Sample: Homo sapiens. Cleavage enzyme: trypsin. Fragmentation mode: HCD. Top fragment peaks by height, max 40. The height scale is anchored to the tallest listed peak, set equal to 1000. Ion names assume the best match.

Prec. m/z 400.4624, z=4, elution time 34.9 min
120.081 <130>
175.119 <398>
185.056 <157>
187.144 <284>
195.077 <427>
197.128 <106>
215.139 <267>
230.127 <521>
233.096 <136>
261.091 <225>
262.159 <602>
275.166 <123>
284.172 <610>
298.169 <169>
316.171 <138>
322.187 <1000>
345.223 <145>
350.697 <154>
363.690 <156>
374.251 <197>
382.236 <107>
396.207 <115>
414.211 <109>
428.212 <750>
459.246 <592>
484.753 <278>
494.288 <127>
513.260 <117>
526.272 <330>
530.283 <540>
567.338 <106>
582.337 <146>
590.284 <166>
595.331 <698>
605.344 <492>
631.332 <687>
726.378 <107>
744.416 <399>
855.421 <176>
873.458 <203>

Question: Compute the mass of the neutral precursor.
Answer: First m/z − 1.00728, then × 4: 1597.820 Da.

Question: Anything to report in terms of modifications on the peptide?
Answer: No.

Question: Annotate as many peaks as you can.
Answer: 175.12 is y1 +R, 322.19 is y2 +F, 459.25 is y3 +H, 230.13 is y3²⁺, 530.28 is y4 +A, 631.33 is y5 +T, 316.17 is y5²⁺, 744.42 is y6 +L, 873.46 is y7 +E, 215.14 is b2 +TL, 595.33 is b5 +RSH, 298.17 is b5²⁺, 726.38 is b6 +M, 363.69 is b6²⁺, 855.42 is b7 +E, 428.21 is b7²⁺, 484.75 is b8²⁺ +L, 513.26 is y4-NH3, 197.13 is b2-H2O, 526.27 is b9-H2O²⁺, 187.14 is a2, 567.34 is a5, 396.21 is p-NH3⁴⁺, 233.10 is int ME-CO, 261.09 is int ME, 120.08 is imm. F

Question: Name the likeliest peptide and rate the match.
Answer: TLRSHMELTAHFR [0.99]

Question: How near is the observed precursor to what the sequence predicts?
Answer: The deviation from the calculated m/z of 400.4610 is +3.6 ppm.

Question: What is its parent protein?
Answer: E3 SUMO-protein ligase ZNF451 (ZNF451, Q9Y4E5), residues 323 to 335.

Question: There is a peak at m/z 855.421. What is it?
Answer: That's b7 at m/z 855.421, in other words the first 7 residues (TLRSHME), charge 1+.